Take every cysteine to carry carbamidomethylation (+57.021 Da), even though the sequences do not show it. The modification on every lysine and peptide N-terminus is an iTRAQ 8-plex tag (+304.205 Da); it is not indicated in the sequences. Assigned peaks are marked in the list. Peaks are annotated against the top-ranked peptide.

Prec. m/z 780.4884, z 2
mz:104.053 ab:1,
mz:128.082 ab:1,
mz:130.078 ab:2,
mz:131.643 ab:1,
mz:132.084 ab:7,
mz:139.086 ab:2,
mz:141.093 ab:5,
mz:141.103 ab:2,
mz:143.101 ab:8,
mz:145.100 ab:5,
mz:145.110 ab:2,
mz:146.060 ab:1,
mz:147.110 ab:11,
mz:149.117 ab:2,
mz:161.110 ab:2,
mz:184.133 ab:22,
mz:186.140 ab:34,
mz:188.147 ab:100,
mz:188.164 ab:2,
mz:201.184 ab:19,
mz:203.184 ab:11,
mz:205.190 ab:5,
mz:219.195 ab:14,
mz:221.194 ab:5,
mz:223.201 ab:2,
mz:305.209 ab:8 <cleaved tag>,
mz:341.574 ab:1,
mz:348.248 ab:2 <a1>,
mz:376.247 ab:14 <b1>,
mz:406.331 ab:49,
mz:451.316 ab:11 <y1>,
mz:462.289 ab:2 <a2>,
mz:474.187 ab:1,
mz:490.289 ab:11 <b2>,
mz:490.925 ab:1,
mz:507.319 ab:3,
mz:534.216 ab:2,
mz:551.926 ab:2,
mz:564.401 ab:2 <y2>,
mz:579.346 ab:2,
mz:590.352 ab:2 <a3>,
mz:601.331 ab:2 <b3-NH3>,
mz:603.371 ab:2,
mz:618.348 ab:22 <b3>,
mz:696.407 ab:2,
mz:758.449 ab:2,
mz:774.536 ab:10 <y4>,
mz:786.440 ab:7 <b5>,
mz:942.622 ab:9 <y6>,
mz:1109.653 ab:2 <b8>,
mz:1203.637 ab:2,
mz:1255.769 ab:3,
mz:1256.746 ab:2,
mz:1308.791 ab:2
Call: ANQPAPLLK
Certainty: very high, 99%
Chemical formula: C57[13C]14H122N18[15N]2O18 | Error: -2.2 ppm | Backbone bonds with an ion: 6 of 8 | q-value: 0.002

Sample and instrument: The sample was sourced from Prorocentrum donghaiense. Sample conditions: material: cells; medium: K medium in filtered seawater (30 psu); itraq mix: 19, 22, 25 and 28 °C, two biological replicates each. Digestion of the proteins employed trypsin. For these measurements the instrument was Q Exactive and fragmentation was done by HCD.